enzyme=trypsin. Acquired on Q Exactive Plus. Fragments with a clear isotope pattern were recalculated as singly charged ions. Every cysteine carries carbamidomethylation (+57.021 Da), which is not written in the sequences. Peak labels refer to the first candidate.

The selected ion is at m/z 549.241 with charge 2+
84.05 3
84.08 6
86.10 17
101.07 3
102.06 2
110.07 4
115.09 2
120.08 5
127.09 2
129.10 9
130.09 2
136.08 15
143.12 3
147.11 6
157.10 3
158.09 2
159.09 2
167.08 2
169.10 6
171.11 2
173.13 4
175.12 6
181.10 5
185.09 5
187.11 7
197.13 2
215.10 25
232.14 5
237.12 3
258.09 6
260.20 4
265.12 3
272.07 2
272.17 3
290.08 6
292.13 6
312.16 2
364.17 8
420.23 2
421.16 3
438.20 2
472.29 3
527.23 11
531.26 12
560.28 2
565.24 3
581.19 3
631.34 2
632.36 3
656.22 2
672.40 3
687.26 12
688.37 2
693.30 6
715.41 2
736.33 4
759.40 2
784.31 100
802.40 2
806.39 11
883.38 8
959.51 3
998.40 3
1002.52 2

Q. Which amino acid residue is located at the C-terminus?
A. K = lysine.

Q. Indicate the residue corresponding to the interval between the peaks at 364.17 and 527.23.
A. That is a gap of 163.06, so it matches tyrosine (Y) (residue mass 163.06).

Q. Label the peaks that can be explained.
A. 84.08 immonium K-17, 129.10 y1-18, 130.09 y1-17, 136.08 immonium Y, 147.11 y1, 187.11 a2, 197.13 int(VP), 215.10 b2, 258.09 int(PC), 312.16 int(DVP), 364.17 y3, 421.16 int(PCY), 527.23 y4, 581.19 int(PCYC), 687.26 y5, 784.31 y6, 883.38 y7, 998.40 y8

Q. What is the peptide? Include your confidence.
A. {"VDVPCYCGK": "firm, 99%"}

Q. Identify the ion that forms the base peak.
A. It is y6 at m/z 784.31: the last 6 residues (PCYCGK), charge 1+.

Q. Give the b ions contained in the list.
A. b2.

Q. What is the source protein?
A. Fructokinase (mak, A0A7H8UKW2), residues 172 to 180.

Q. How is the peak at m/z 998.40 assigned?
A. The peak at m/z 998.40 is y8: the last 8 residues (DVPCYCGK), charge 1+.